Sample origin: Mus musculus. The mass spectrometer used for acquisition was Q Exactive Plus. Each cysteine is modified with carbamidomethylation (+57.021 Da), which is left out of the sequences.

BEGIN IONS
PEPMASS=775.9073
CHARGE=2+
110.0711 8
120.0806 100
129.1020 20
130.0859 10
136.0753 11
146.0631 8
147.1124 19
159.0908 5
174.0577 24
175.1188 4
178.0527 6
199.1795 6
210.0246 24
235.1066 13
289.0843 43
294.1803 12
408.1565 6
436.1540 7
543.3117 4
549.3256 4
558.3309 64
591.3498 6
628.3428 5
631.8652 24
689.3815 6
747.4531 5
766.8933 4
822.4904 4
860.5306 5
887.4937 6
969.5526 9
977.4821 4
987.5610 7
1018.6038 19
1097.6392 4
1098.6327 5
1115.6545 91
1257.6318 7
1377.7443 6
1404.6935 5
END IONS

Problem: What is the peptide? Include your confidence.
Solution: (ac)-MDFPGTLRPSLFK (firm, 99%)

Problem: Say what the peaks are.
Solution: 120.0806 [imm(F)] | 129.1020 [y1-H2O] | 130.0859 [y1-NH3] | 146.0631 [a1] | 147.1124 [y1] | 174.0577 [b1] | 289.0843 [b2] | 294.1803 [y2] | 408.1565 [a3] | 436.1540 [b3] | 549.3256 [y10-H2O++] | 558.3309 [y10++] | 591.3498 [y5] | 631.8652 [y11++] | 689.3815 [y12++] | 747.4531 [y6] | 766.8933 [parent-H2O++] | 860.5306 [y7] | 1018.6038 [y9] | 1097.6392 [y10-H2O] | 1098.6327 [y10-NH3] | 1115.6545 [y10] | 1257.6318 [b11] | 1377.7443 [y12] | 1404.6935 [b12]